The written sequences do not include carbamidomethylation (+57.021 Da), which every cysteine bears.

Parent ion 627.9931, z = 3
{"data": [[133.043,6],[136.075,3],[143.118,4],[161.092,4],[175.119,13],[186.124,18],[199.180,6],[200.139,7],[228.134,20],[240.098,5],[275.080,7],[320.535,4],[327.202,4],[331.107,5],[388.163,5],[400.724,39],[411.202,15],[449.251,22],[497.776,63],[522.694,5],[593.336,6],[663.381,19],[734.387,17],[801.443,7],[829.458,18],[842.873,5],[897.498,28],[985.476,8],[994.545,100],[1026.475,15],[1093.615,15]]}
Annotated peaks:
  133.043 imm C(cam)
  161.092 a2
  175.119 y1
  200.139 internal NL-CO
  228.134 internal NL
  275.080 internal CN
  327.202 internal LNV
  331.107 b3-H2O
  388.163 internal CNL
  400.724 y6^2
  449.251 y7^2
  497.776 y8^2
  663.381 y5
  897.498 y7
  985.476 b9
  994.545 y8
  1093.615 y9
Proposed peptide: TSCNLNVVPPHVEFLR
Match probability: 90%
Modified residues: only the fixed ones; Formula: C83H132N24O24S; Calculated monoisotopic mass: 1880.9567 Da; Precursor mass error: +0.4 ppm; Intensity explained: 74%; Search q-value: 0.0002; Source protein: Titin (Ttn, A2ASS6); Protein positions: 14152-14167; Measured neutral mass: 1880.957 Da; Order not fixed by the main ion series: T1-V7, V12-L15

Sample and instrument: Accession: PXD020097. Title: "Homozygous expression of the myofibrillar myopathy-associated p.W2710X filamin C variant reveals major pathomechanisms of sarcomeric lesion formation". Derived from Mus musculus. The study examines homozygous knock-in mice carrying the myofibrillar myopathy-associated filamin C p.W2711X truncation to uncover mechanisms of sarcomeric lesion formation. Type I and type II fibers were laser-microdissected from soleus muscle of homozygous and wild-type mice and compared by label-free spectral-counting proteomics. Conditions of this sample: material: soleus muscle fiber sarcoplasm, laser-microdissected; extract: tryptic digest. Digestion was done with trypsin. Data acquired on Q Exactive.